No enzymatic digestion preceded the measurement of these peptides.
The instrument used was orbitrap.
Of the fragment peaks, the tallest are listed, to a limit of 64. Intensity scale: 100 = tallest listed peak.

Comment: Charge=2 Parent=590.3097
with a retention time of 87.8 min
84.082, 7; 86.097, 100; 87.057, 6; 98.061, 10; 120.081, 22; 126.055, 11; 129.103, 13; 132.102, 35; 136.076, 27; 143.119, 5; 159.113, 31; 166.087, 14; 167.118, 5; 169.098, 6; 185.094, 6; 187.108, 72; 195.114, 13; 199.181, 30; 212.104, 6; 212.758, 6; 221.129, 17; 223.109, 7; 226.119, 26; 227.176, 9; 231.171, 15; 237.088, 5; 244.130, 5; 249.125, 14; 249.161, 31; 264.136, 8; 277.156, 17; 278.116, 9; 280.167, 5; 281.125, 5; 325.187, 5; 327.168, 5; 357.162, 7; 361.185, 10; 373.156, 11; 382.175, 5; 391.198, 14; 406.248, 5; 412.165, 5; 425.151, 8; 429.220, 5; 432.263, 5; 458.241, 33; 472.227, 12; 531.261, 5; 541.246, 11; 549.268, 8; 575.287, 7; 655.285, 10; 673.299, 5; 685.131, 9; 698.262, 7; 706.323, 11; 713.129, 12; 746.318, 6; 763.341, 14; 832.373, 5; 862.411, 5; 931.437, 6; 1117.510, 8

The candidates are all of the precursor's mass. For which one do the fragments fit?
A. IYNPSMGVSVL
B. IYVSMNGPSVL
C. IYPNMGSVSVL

Answer: A

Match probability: 99%
What each peak is: 86.10 imm L/I, 132.10 y1, 249.16 a2, 136.08 imm Y, 226.12 int. GVS-H2O, 277.16 b2, 231.17 y2, 763.34 b7, 391.20 b3, 373.16 int. PSMG, 706.32 b6, 575.29 b5, 931.44 b9-H2O, 87.06 imm N, 746.32 b7-NH3, 862.41 b8, 244.13 int. GVS